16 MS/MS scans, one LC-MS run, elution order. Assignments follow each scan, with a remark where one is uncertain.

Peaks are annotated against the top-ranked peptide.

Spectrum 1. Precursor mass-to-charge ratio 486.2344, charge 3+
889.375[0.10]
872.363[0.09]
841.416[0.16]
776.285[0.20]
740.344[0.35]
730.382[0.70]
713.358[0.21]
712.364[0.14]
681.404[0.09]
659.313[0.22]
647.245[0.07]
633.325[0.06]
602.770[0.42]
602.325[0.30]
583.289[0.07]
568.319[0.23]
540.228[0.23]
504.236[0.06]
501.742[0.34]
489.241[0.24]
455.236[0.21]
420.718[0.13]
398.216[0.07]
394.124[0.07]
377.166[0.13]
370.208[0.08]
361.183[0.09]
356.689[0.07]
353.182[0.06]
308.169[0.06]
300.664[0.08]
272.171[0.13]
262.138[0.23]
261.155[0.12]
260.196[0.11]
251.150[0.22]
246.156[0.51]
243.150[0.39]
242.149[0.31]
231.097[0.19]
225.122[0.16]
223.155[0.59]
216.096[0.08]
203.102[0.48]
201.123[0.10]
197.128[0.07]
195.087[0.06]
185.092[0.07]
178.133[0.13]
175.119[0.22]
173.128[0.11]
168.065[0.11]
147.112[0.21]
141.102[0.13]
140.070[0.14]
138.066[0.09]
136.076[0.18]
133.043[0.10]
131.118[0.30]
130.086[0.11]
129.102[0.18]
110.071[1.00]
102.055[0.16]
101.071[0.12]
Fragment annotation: 147.112 is y1, 261.155 is y2, 398.216 is y3, 455.236 is y4, 568.319 is y5, 681.404 is y6, 647.245 is b5, 776.285 is b6, 889.375 is b7, 129.102 is y1-H2O, 130.086 is y1-NH3, 102.055 is immonium E, 110.071 is immonium H, 133.043 is immonium C(cam)
Matches:
1. K(cam)GDEC(cam)ELLGHNK (25%)
2. KGDE(cam)C(cam)ELLGHNK (20%)
3. (cam)-KGDEC(cam)ELLGHNK (15%)
4. KGD(cam)EC(cam)ELLGHNK (15%)

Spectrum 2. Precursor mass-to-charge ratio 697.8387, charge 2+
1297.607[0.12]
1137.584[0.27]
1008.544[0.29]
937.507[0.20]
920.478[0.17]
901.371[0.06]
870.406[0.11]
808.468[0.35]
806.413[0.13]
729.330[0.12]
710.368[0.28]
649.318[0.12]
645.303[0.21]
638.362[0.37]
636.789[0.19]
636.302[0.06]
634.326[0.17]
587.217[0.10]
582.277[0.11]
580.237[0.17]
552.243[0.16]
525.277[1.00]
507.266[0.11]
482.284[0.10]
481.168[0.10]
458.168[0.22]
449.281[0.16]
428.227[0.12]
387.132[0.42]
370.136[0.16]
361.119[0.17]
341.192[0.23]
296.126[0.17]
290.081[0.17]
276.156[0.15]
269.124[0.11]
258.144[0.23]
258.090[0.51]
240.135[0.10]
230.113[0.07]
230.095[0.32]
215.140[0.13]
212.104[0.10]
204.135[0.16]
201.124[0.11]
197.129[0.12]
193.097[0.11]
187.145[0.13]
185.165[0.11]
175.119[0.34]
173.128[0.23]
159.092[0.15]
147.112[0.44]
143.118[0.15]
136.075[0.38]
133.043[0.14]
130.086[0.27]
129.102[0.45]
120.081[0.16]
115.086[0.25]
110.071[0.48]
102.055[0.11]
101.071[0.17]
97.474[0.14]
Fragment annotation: 147.112 is y1, 204.135 is y2, 341.192 is y3, 428.227 is y4, 525.277 is y5, 638.362 is y6, 808.468 is y8, 937.507 is y9, 1008.544 is y10, 1137.584 is y11, 1297.607 is y12, 649.318 is y12 2+, 258.090 is b2, 387.132 is b3, 458.168 is b4, 587.217 is b5, 870.406 is b8, 129.102 is y1-H2O, 130.086 is y1-NH3, 507.266 is y5-H2O, 920.478 is y9-NH3, 230.095 is a2, 290.081 is internal C(cam)E, 361.119 is internal C(cam)EA, 102.055 is immonium E, 110.071 is immonium H, 133.043 is immonium C(cam)
Matches:
1. PC(cam)EAEGILPSHGK (99%)
Chemical formula: C59H95N17O20S; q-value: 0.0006; Protein match: NADH:ubiquinone oxidoreductase core subunit V3 (Ndufv3, Q3U422)

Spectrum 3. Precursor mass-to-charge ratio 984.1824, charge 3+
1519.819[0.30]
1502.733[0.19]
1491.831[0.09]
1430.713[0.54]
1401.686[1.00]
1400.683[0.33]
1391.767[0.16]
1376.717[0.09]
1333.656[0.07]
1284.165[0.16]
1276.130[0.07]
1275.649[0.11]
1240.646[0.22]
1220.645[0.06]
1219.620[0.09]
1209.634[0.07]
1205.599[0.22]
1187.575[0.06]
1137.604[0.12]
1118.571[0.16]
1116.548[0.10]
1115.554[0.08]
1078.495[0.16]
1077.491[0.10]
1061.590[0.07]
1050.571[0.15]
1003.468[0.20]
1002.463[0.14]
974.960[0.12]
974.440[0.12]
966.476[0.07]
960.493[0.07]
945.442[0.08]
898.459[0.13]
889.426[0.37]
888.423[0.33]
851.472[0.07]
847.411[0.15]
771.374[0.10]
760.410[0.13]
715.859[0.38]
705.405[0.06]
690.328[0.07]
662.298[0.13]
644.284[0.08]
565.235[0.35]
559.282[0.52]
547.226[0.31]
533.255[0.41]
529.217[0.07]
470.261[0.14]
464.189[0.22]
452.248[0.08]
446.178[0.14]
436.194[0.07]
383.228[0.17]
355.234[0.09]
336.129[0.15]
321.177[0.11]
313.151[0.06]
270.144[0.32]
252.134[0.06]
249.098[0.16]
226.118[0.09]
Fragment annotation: 321.177 is y3, 533.255 is y5, 662.298 is y6, 1376.717 is y25 2+, 270.144 is b3, 383.228 is b4, 470.261 is b5, 851.472 is b8, 1391.767 is b13, 1519.819 is b14, 760.410 is b14 2+, 1209.634 is b22 2+, 644.284 is y6-H2O, 771.374 is y14-H2O 2+, 1275.649 is y23-H2O 2+, 1276.130 is y23-NH3 2+, 252.134 is b3-H2O, 452.248 is b5-H2O, 355.234 is a4, 1491.831 is a14, 313.151 is internal SPQ
Matches:
1. TPALSPQRPLTTQQPQSGTLK(cm)EPDSSK (40%)

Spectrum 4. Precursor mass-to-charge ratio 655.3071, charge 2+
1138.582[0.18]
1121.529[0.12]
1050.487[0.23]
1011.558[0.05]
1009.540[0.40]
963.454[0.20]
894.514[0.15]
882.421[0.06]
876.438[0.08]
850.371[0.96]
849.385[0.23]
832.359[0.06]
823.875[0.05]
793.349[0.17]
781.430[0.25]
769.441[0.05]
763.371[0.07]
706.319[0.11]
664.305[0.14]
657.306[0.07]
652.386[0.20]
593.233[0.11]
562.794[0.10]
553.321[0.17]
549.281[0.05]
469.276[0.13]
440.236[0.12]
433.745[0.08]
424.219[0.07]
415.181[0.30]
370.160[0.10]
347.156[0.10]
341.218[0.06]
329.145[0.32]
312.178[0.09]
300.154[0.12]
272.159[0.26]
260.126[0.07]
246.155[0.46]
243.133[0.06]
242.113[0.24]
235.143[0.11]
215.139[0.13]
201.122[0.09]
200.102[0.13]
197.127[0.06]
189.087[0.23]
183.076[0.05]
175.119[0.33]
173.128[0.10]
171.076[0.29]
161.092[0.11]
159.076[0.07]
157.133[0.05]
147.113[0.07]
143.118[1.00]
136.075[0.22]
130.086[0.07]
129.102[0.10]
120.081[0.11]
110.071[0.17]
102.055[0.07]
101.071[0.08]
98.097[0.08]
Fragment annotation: no ion series assigned
Matches: no reliable match

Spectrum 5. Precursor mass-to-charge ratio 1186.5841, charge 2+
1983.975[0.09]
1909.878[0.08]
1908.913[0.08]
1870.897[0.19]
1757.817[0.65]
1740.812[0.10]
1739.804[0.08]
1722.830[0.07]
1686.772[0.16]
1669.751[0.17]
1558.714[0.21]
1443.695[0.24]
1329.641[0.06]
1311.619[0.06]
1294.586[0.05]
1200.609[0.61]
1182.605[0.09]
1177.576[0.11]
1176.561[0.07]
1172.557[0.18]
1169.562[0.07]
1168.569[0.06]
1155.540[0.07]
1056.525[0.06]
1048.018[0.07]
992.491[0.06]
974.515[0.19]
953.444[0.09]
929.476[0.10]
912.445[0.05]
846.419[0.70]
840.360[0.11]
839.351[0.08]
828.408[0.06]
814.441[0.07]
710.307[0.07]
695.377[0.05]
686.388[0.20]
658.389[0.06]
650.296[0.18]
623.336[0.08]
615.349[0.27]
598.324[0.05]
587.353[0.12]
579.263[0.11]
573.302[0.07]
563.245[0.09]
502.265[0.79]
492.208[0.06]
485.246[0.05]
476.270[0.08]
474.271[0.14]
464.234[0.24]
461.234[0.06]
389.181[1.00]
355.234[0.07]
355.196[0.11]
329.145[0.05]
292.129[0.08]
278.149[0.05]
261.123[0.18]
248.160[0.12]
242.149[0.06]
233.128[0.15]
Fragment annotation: 248.160 is y2, 464.234 is y4, 579.263 is y5, 650.296 is y6, 846.419 is y8, 974.515 is y9, 1200.609 is y11, 1329.641 is y12, 1443.695 is y13, 1558.714 is y14, 1686.772 is y15, 1757.817 is y16, 1870.897 is y17, 1983.975 is y18, 992.491 is y18 2+, 1056.525 is y19 2+, 261.123 is b2, 389.181 is b3, 502.265 is b4, 615.349 is b5, 686.388 is b6, 814.441 is b7, 929.476 is b8, 1172.557 is b10, 1908.913 is b17, 828.408 is y8-H2O, 1182.605 is y11-H2O, 1669.751 is y15-NH3, 1739.804 is y16-H2O, 1048.018 is y19-NH3 2+, 598.324 is b5-NH3, 912.445 is b8-NH3, 1155.540 is b10-NH3, 233.128 is a2, 474.271 is a4, 587.353 is a5, 658.389 is a6, 1177.576 is prec-H2O 2+, 242.149 is internal QL, 292.129 is internal YQ, 355.196 is internal PEK, 355.234 is internal QLI, 1740.812 is y16-H2O isotope
Matches:
1. PYQLIAQDNEPEKPVADSETK (99%)
Chemical formula: C103H162N26O38; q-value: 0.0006; Protein match: Excitatory amino acid transporter 1 (Slc1a3, P56564)

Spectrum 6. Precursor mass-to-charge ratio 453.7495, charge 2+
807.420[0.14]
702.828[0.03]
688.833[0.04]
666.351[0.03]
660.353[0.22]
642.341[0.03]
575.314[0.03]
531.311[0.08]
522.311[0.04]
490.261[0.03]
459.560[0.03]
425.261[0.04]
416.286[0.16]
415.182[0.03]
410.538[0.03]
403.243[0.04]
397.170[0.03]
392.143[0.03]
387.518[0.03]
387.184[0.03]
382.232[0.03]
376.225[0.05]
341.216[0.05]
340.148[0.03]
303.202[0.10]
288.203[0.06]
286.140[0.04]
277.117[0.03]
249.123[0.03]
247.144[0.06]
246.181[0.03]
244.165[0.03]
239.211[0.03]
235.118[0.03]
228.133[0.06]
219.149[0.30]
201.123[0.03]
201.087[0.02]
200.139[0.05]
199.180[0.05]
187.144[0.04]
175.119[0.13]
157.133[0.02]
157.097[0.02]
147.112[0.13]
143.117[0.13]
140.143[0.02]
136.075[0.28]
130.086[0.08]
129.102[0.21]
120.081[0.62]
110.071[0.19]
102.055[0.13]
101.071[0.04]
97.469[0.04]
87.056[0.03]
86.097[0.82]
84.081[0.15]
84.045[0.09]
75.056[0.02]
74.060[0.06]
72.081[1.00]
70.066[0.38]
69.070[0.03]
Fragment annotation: 147.112 is y1, 246.181 is y2, 303.202 is y3, 416.286 is y4, 531.311 is y5, 660.353 is y6, 807.420 is y7, 247.144 is b2, 129.102 is y1-H2O, 130.086 is y1-NH3, 642.341 is y6-H2O, 219.149 is a2, 157.097 is internal GV, 249.123 is internal FE-CO, 277.117 is internal FE, 286.140 is internal DLG, 392.143 is internal FED, 415.182 is internal EDLG, 72.081 is immonium V, 84.045 is immonium E-H2O, 84.081 is immonium K-NH3, 86.097 is immonium L/I, 102.055 is immonium E, 120.081 is immonium F
Matches:
1. VFEDLGVK (99%)
Chemical formula: C42H67N9O13; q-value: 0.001; Protein match: Trifunctional enzyme subunit alpha, mitochondrial (Hadha, Q8BMS1)

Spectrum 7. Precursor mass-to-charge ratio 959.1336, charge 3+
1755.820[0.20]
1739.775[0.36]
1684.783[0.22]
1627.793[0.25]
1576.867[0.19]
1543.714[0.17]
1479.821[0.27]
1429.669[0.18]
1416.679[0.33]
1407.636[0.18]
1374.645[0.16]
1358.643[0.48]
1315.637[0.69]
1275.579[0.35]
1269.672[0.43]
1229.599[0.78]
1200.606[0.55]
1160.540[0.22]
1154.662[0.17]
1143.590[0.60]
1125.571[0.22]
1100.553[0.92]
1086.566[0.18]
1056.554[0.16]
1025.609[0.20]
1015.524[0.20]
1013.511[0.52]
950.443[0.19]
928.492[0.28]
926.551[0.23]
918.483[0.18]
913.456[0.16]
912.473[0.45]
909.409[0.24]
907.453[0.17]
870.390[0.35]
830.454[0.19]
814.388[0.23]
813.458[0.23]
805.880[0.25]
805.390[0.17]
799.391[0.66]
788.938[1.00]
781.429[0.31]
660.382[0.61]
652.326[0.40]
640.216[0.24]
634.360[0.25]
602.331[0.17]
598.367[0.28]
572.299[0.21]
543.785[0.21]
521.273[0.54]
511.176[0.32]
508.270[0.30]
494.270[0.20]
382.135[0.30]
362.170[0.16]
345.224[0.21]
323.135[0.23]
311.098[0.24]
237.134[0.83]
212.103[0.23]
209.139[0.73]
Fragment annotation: 1160.540 is y9, 1275.579 is y10, 1374.645 is y11, 799.391 is b14 2+, 950.443 is b17-NH3 2+
Matches:
1. HDIIGEFKVPM(ox)NTVDFGHVTEEWR at M+3 (40%)

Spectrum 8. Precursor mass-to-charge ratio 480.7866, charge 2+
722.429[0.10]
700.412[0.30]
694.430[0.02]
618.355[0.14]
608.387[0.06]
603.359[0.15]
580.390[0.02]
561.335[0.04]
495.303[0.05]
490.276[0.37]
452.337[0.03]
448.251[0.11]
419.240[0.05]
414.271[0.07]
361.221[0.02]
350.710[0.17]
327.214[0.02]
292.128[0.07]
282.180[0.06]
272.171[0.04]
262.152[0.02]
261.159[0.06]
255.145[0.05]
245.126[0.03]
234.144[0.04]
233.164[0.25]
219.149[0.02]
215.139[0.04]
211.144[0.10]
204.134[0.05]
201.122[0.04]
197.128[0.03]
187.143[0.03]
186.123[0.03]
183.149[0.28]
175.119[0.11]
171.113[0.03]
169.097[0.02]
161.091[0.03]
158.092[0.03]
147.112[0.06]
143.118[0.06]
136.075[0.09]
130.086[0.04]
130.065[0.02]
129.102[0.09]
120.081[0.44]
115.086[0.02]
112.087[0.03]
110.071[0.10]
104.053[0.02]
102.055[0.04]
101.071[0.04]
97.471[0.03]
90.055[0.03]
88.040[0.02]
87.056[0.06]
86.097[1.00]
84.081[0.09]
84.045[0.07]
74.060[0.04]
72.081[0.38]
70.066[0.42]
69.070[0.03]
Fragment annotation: 175.119 is y1, 272.171 is y2, 419.240 is y3, 490.276 is y4, 603.359 is y5, 700.412 is y6, 350.710 is y6 2+, 261.159 is b2, 158.092 is y1-NH3, 255.145 is y2-NH3, 233.164 is a2, 183.149 is internal PI-CO, 211.144 is internal PI, 245.126 is internal FP, 282.180 is internal PIA, 70.066 is immonium P, 86.097 is immonium L/I, 112.087 is immonium R-NH3, 120.081 is immonium F
Matches:
1. IFPIAFPR (99%)
Chemical formula: C49H73N11O9; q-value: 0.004; Protein match: Lon protease homolog, mitochondrial (Lonp1, Q8CGK3)

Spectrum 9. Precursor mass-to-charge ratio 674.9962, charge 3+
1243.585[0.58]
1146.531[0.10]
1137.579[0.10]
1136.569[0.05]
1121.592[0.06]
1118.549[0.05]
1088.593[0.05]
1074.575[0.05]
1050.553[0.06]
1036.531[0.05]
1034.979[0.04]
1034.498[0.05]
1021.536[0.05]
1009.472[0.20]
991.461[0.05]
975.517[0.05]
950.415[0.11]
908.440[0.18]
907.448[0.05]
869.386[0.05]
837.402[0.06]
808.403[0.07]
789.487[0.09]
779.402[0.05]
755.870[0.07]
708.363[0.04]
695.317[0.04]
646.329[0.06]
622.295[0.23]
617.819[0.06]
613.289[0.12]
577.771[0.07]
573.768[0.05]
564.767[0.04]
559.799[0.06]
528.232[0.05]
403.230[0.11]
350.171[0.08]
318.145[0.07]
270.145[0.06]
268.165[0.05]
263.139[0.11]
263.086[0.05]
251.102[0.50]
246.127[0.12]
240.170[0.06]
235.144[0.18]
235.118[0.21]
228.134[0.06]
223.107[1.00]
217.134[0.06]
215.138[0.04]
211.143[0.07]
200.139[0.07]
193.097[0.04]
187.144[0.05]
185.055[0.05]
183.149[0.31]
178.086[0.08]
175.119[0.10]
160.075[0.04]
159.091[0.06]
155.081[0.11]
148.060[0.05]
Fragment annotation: 646.329 is y5, 1009.472 is y8, 1146.531 is y9, 573.768 is y9 2+, 1243.585 is y10, 622.295 is y10 2+, 755.870 is y13 2+, 837.402 is y14 2+, 251.102 is b2, 350.171 is b3, 991.461 is y8-H2O, 564.767 is y9-H2O 2+, 613.289 is y10-H2O 2+, 223.107 is a2, 155.081 is internal GP, 183.149 is internal PI-CO, 211.143 is internal PI, 235.118 is internal PH, 235.144 is internal YV-CO, 263.139 is internal YV, 268.165 is internal GPI, 318.145 is internal YGP, 159.091 is immonium W
Matches:
1. SYVYGPIPHTFDRDWVA (99%)
Chemical formula: C96H131N23O26; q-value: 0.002; Protein match: Cytochrome c oxidase subunit 4 isoform 1, mitochondrial (Cox4i1, P19783)

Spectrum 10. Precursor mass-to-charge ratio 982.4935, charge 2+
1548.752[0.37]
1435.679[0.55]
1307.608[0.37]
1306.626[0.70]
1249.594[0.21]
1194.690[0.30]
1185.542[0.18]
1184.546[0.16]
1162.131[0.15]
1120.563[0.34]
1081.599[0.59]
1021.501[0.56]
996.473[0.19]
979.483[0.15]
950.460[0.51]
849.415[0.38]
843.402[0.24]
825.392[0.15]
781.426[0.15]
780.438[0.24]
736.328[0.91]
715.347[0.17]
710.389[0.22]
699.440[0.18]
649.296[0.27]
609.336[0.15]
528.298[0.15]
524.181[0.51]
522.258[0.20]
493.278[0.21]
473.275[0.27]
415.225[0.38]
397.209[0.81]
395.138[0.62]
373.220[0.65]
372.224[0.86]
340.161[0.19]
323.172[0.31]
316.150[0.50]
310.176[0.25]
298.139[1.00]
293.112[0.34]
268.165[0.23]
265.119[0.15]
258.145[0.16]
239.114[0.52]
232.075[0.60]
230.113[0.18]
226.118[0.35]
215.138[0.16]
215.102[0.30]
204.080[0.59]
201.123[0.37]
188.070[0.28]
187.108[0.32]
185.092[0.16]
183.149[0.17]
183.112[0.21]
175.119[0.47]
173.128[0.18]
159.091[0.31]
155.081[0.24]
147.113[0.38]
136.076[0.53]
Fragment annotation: 147.113 is y1, 649.296 is y5, 736.328 is y6, 849.415 is y7, 950.460 is y8, 1021.501 is y9, 1120.563 is y10, 1249.594 is y11, 1306.626 is y12, 1435.679 is y13, 1548.752 is y14, 215.102 is b2, 316.150 is b3, 528.298 is b5, 843.402 is b8, 298.139 is b3-H2O, 397.209 is b4-H2O, 825.392 is b8-H2O, 187.108 is a2, 173.128 is internal VT-CO, 183.112 is internal VT-H2O, 201.123 is internal VT, 215.138 is internal TI
Matches:
1. DVTVIEGEVATISC(cam)QVN(deam)K at M+1 (65%)

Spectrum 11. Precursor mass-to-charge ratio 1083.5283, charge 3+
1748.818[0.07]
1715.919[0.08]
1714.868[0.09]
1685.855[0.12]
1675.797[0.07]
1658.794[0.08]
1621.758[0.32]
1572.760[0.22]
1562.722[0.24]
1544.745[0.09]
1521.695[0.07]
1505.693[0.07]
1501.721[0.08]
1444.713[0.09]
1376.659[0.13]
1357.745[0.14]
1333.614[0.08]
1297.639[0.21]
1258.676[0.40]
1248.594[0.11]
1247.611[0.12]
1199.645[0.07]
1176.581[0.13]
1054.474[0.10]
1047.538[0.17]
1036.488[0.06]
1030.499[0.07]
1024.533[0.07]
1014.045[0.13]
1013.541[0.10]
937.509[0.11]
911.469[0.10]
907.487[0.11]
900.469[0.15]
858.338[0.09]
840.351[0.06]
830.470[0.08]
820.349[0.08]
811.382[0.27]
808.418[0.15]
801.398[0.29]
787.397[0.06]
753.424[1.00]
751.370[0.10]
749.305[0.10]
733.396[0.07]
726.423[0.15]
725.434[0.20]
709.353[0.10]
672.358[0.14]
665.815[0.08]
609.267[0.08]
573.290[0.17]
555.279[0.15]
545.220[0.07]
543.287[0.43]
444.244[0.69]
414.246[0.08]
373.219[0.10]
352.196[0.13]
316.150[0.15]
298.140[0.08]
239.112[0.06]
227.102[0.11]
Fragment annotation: no ion series assigned
Matches: no confident match

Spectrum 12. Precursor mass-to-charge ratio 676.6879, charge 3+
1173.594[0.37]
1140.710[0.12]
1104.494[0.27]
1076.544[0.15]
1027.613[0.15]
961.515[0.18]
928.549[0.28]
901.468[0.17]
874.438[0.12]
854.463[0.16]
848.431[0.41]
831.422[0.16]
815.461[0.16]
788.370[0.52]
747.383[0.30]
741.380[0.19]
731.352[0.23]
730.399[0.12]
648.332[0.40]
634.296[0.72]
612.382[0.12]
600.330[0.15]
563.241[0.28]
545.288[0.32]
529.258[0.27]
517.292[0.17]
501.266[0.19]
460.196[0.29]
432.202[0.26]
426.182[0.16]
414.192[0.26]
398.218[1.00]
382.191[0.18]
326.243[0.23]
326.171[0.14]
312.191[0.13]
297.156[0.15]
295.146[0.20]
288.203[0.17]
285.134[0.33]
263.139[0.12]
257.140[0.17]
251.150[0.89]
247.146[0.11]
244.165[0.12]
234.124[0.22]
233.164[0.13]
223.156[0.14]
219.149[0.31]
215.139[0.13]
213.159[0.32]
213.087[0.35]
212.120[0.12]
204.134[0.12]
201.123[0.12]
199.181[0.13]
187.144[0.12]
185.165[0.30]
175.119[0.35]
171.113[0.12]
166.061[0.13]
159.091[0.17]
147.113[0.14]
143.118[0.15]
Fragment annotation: 175.119 is y1, 288.203 is y2, 634.296 is y5, 747.383 is y6, 848.431 is y7, 961.515 is y8, 1076.544 is y9, 1173.594 is y10, 741.380 is b7, 854.463 is b8, 297.156 is b3-H2O, 312.191 is internal PTL, 326.171 is internal LPN(deam)
Matches:
1. INSDPTLLPN(deam)ITLGC(cam)EIR at M+1 (90%)
Chemical formula: C87H147N23O30S; Protein match: Metabotropic glutamate receptor 5 (Grm5, Q3UVX5)

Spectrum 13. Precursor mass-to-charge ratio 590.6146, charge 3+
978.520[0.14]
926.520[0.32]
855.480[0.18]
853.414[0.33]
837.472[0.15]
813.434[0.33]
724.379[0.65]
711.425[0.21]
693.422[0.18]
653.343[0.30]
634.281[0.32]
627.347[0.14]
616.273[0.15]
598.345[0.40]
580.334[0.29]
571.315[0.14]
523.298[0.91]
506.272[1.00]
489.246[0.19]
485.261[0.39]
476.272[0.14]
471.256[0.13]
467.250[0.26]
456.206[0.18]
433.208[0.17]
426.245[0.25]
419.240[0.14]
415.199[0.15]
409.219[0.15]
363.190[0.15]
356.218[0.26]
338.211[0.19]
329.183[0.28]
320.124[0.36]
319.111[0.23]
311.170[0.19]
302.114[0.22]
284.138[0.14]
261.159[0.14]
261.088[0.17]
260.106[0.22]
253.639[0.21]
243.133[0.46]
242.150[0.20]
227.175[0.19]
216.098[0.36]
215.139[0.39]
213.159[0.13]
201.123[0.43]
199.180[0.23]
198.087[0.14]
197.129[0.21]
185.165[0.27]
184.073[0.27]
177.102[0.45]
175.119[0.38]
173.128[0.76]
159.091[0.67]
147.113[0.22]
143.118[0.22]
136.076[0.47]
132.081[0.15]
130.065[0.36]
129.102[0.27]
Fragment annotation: 175.119 is y1, 409.219 is y3, 506.272 is y4, 253.639 is y4 2+, 653.343 is y5, 724.379 is y6, 853.414 is y7, 320.124 is b2, 433.208 is b3, 634.281 is b5, 489.246 is y4-NH3, 302.114 is b2-H2O, 415.199 is b3-H2O, 616.273 is b5-H2O, 177.102 is a1, 136.076 is immonium Y, 159.091 is immonium W
Matches:
1. (cam)-FDLNSPWEAFPAYR (65%)
2. FD(cam)LNSPWEAFPAYR (10%)

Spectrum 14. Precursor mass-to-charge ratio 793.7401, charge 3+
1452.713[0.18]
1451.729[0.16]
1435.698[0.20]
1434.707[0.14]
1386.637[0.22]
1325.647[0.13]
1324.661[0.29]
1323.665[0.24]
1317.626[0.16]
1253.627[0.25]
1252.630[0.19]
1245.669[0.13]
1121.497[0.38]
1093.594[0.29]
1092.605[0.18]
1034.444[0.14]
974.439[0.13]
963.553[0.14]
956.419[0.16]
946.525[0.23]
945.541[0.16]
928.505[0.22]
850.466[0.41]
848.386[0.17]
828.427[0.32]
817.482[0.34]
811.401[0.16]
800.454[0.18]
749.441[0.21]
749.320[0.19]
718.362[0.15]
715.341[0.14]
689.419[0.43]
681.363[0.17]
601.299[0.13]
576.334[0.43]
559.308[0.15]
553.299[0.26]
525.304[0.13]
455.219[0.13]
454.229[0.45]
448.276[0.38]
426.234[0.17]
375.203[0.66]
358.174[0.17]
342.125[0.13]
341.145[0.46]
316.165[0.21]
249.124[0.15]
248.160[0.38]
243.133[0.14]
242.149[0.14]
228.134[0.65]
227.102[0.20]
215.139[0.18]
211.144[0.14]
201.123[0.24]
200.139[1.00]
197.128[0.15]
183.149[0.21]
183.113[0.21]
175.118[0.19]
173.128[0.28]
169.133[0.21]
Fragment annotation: 248.160 is y2, 448.276 is y4, 576.334 is y5, 689.419 is y6, 817.482 is y7, 946.525 is y8, 1093.594 is y9, 1253.627 is y10, 1324.661 is y11, 1452.713 is y12, 228.134 is b2, 375.203 is b3, 601.299 is b5, 715.341 is b6, 828.427 is b7, 559.308 is y5-NH3, 800.454 is y7-NH3, 928.505 is y8-H2O, 1434.707 is y12-H2O, 1435.698 is y12-NH3, 358.174 is b3-NH3, 811.401 is b7-NH3, 200.139 is a2, 173.128 is internal TV-CO, 183.113 is internal TV-H2O, 201.123 is internal TV, 227.102 is internal PE, 242.149 is internal QI, 341.145 is internal PEN, 454.229 is internal PENL, 553.299 is internal PENLV
Matches:
1. NLFPENLVQAC(cam)FQ(deam)QIQTVTK (35%)
2. NLFPENLVQ(deam)AC(cam)FQQIQTVTK (30%)
3. NLFPENLVQAC(cam)FQQIQTVTK at M+1 (25%)
Protein match: Excitatory amino acid transporter 2 (Slc1a2, P43006)

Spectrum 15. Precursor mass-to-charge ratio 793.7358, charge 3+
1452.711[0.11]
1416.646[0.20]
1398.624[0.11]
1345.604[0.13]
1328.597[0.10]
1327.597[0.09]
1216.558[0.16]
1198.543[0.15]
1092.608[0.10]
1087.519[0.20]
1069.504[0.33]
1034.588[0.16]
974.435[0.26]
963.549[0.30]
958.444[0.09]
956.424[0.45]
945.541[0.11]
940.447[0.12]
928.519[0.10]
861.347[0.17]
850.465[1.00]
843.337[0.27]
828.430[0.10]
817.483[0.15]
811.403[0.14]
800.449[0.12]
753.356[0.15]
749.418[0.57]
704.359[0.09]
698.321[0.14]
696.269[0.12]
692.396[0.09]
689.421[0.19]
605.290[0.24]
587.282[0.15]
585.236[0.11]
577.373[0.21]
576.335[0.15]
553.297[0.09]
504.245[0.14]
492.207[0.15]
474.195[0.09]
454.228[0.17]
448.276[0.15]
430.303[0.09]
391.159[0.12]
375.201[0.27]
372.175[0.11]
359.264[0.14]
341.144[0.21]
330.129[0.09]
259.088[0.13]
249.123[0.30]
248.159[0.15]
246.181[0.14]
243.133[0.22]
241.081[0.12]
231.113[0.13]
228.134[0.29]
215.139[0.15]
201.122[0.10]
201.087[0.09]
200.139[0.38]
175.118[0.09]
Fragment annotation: 246.181 is y2, 359.264 is y3, 430.303 is y4, 577.373 is y5, 692.396 is y6, 749.418 is y7, 850.465 is y8, 963.549 is y9, 1034.588 is y10, 861.347 is b7, 974.435 is b8, 1087.519 is b9, 1216.558 is b10, 1345.604 is b11, 1416.646 is b12, 945.541 is y9-H2O, 696.269 is b6-H2O, 843.337 is b7-H2O, 956.424 is b8-H2O, 1069.504 is b9-H2O, 1198.543 is b10-H2O, 1327.597 is b11-H2O, 1398.624 is b12-H2O, 249.123 is a2, 201.087 is internal EA, 215.139 is internal IT, 243.133 is internal LE, 330.129 is internal EEA, 372.175 is internal LEE, 391.159 is internal GDFA, 1328.597 is b11-H2O isotope
Matches:
1. EFN(deam)GQHFILEEAITGDFALVK (70%)
2. EFNGQ(deam)HFILEEAITGDFALVK (15%)
Protein match: Succinyl-CoA:3-ketoacid coenzyme A transferase 1, mitochondrial (Oxct1, Q9D0K2)

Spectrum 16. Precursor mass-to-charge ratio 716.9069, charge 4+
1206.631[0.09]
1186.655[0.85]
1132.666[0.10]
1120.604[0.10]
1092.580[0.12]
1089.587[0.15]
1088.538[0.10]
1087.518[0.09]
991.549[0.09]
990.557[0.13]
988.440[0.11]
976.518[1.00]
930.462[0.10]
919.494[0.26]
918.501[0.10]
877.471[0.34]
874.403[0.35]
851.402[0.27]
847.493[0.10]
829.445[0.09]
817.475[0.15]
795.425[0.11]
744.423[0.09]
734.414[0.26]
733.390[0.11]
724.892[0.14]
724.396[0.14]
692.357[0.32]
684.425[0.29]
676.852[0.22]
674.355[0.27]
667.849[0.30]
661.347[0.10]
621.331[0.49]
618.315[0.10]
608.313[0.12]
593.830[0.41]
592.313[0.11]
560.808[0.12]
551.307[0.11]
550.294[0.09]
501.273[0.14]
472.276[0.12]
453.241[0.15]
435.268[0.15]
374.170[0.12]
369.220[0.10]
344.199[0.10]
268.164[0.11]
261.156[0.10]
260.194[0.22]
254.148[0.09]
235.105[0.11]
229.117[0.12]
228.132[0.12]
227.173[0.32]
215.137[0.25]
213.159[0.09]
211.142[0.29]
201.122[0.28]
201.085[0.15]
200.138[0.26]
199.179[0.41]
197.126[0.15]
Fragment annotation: 435.268 is y3, 550.294 is y4, 621.331 is y5, 734.414 is y6, 919.494 is y8, 976.518 is y9, 1089.587 is y10, 1186.655 is y11, 593.830 is y11 2+, 674.355 is b7, 1120.604 is b11, 560.808 is b11 2+, 676.852 is b13 2+, 733.390 is b14 2+, 667.849 is b13-H2O 2+, 724.396 is b14-H2O 2+, 1206.631 is b24-NH3 2+, 228.132 is internal IGG, 268.164 is internal AVP, 344.199 is internal LVM, 453.241 is internal PIGGQ, 724.892 is b14-H2O 2+ isotope
Matches:
1. VGM(ox)LSAVPHLVMTIIVPIGGQIADFLR at M+1 (90%)
Chemical formula: C131H219N33O34S2; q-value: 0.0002; Protein match: Vesicular glutamate transporter 2 (Slc17a6, Q8BLE7)

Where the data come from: The sample comes from Mus musculus. Conditions of this sample: genotype: wild type. Proteins were digested with trypsin. Setup: Q Exactive Plus, HCD.